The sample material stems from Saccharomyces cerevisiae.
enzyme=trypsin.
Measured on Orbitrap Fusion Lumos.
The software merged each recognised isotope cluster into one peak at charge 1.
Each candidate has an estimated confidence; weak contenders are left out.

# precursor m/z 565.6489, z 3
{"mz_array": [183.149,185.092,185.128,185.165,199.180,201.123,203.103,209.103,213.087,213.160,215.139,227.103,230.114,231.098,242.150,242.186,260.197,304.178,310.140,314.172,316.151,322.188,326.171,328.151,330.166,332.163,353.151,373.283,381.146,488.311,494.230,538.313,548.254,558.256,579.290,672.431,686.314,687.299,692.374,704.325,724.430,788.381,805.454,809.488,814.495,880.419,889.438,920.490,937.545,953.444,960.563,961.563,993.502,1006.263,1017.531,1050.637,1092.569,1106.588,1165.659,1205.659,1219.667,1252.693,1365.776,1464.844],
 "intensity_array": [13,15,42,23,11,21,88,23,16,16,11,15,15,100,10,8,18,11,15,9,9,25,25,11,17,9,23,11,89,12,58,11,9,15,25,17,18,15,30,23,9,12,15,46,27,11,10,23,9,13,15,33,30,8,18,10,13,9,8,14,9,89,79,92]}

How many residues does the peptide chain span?
It contains 15 residues.

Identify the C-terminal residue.
Lysine, written K.

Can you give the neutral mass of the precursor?
In daltons, 1693.925, from (m/z − 1.00728) × 3.

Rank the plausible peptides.
TEVLSDLQHAIDILK
Reliability: 0.99

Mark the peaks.
185.128  internal-AI
185.165  internal-VL-CO
201.123  internal-LS
203.103  a2
209.103  internal-HA
213.087  b2-H2O
213.160  internal-VL
231.098  b2
242.150  internal-LQ
242.186  y2-H2O
260.197  y2
316.151  internal-LSD
322.188  internal-HAI
330.166  b3
373.283  y3
488.311  y4
672.431  y6
809.488  y7
937.545  y8
1050.637  y9
1165.659  y10
1252.693  y11
1365.776  y12
1464.844  y13

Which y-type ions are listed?
y2, y3, y4, y6, y7, y8, y9, y10, y11, y12 and y13.

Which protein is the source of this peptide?
E3 ubiquitin-protein ligase BRE1 (BRE1, Q07457), residues 405 to 419.

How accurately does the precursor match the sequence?
The m/z calculates to 565.6490, so the error is -0.1 ppm.

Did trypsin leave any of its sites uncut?
Count: 0.